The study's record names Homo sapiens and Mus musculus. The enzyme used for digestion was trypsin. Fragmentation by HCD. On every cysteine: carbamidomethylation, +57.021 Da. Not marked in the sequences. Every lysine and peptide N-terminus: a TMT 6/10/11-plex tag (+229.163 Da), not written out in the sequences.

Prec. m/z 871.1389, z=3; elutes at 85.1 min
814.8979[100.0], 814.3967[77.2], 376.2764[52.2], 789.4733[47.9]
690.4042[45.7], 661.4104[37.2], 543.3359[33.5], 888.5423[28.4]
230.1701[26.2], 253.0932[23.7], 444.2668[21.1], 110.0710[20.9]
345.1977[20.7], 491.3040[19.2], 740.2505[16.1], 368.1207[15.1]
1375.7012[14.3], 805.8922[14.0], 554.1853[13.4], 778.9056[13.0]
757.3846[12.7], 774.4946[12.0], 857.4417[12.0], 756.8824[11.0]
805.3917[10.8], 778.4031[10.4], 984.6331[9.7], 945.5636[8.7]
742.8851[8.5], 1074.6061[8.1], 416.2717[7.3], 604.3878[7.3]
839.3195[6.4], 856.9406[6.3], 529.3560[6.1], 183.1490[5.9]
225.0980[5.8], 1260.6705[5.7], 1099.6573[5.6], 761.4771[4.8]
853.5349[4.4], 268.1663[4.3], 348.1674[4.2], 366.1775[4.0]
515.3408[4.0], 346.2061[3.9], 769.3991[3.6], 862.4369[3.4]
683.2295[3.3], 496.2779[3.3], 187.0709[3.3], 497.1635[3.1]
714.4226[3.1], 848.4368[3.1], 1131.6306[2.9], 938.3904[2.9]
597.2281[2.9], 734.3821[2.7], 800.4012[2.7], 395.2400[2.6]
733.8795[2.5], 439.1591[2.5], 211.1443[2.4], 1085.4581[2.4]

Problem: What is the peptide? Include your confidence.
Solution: DVVFVVGEGEDHDIPIGIDK (99%)

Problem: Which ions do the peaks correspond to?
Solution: 376.2764 y1 | 491.3040 y2 | 604.3878 y3 | 661.4104 y4 | 774.4946 y5 | 984.6331 y7 | 1099.6573 y8 | 862.4369 y14^2 | 345.1977 b1 | 444.2668 b2 | 543.3359 b3 | 690.4042 b4 | 789.4733 b5 | 888.5423 b6 | 945.5636 b7 | 1074.6061 b8 | 1131.6306 b9 | 1260.6705 b10 | 1375.7012 b11 | 756.8824 b12^2 | 814.3967 b13^2 | 853.5349 y6-H2O | 805.3917 b13-H2O^2 | 416.2717 a2 | 515.3408 a3 | 761.4771 a5 | 183.1490 internal IP-CO | 187.0709 internal GE | 211.1443 internal IP | 225.0980 internal DH-CO | 253.0932 internal DH | 268.1663 internal PIG | 366.1775 internal HDI | 368.1207 internal DHD | 439.1591 internal GEDH | 496.2779 internal PIGID | 497.1635 internal EDHD | 110.0710 immonium H | 230.1701 whole tag | 757.3846 b12^2 M+1 | 805.8922 b13-H2O^2 M+1 | 814.8979 b13^2 M+1